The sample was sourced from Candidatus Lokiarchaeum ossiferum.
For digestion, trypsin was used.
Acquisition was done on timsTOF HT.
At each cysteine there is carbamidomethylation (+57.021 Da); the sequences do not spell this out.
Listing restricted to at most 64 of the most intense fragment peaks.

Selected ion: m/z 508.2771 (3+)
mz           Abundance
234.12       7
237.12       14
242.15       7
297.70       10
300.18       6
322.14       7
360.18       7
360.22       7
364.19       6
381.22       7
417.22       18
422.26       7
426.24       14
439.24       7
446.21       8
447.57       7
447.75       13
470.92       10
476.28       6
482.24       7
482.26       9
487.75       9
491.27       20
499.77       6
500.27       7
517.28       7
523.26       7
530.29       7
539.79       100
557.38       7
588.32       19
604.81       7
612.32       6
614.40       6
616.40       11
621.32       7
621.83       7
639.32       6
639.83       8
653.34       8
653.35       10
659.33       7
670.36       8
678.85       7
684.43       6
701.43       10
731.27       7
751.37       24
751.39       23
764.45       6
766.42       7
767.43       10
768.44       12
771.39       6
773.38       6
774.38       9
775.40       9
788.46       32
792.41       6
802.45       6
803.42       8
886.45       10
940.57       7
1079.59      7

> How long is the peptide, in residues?
The peptide is 15 residues long.

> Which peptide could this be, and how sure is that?
LAPYPSGALHVGNAR [0.99]

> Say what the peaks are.
mz,ion
242.15,internal GAL
417.22,y4
426.24,internal PSGAL
447.75,y9 2+
482.26,y10-H2O 2+
491.27,y10 2+
539.79,y11 2+
612.32,y12-H2O 2+
621.32,y12 2+
621.83,y12 2+ M+1
653.35,y6

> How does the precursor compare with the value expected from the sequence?
The calculated value is m/z 508.2757, and the resulting error is +2.8 ppm.

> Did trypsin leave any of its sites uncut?
No.

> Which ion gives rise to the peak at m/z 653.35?
The ion observed at m/z 653.35 is y6. It represents the last 6 residues (HVGNAR), charge 1+.

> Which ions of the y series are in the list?
y4, y6, y9, y10, y11 and y12.